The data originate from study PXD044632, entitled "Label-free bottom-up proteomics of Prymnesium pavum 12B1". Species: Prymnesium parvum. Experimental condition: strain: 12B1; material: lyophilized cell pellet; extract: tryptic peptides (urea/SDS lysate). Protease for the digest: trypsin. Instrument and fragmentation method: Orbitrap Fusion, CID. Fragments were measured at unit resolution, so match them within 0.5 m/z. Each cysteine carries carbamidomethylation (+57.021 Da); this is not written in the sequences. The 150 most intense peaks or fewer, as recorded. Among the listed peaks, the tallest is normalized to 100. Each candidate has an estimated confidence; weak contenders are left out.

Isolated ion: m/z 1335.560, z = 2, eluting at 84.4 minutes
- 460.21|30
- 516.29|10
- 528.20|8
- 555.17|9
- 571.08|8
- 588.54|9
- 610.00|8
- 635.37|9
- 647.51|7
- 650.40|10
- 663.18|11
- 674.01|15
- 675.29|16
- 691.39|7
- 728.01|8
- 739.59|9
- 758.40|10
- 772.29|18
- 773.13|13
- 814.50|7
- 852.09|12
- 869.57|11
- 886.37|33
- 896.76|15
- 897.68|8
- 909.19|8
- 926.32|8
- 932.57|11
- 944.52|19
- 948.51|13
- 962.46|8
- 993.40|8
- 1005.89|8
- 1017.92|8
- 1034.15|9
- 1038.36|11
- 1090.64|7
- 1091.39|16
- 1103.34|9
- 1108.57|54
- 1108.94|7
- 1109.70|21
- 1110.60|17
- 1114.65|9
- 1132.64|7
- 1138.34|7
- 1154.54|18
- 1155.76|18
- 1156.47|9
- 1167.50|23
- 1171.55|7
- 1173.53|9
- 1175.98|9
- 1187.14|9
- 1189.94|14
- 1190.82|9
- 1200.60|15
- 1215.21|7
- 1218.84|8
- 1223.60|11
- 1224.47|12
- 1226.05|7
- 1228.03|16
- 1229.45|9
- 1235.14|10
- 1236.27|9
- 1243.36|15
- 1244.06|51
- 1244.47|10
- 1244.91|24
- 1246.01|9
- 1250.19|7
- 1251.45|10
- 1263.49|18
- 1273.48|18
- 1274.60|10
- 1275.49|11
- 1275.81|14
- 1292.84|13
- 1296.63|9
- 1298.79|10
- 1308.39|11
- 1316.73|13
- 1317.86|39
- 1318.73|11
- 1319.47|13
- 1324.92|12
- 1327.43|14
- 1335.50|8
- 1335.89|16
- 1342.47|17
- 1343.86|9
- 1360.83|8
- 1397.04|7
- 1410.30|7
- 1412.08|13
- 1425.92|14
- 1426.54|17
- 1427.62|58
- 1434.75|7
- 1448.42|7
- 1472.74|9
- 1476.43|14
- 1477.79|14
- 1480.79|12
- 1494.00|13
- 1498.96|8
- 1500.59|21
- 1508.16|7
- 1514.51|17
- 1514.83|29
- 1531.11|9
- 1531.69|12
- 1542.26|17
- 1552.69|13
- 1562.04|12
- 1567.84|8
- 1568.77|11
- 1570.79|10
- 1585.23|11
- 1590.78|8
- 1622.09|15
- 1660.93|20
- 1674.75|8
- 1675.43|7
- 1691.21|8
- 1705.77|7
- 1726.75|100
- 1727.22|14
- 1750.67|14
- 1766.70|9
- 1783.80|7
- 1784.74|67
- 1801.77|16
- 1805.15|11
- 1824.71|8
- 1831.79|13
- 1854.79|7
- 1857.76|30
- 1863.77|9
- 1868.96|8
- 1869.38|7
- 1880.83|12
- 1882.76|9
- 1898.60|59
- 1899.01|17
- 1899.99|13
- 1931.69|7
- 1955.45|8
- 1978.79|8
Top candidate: FEATFGCMPDSPNCAVNPSQPSEK
How sure: high
PTMs: only the fixed ones; Elemental formula: C112H168N30O40S3; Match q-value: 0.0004; Protein: Cellulase (AB1Y20_019699, A0AB34JRP6); Precursor neutral mass: 2669.105 Da; Residues the ladder does not order: F1-C7, P9-D10, P12-V16, S19-Q20, P21-K24
Annotated peaks: 1726.75 [y16] | 1784.74 [b16] | 1898.60 [b17] | 1427.62 [y13] | 886.37 [y8] | 460.21 [y4] | 1857.76 [y17] | 1514.83 [y14] | 944.52 [b8] | 772.29 [y7] | 675.29 [y6] | 1243.36 [b11] | 635.37 [b6-H2O] | 1766.70 [b16-H2O] | 1156.47 [b10] | 926.32 [b8-H2O] | 1978.79 [b18-NH3] | 1138.34 [b10-H2O]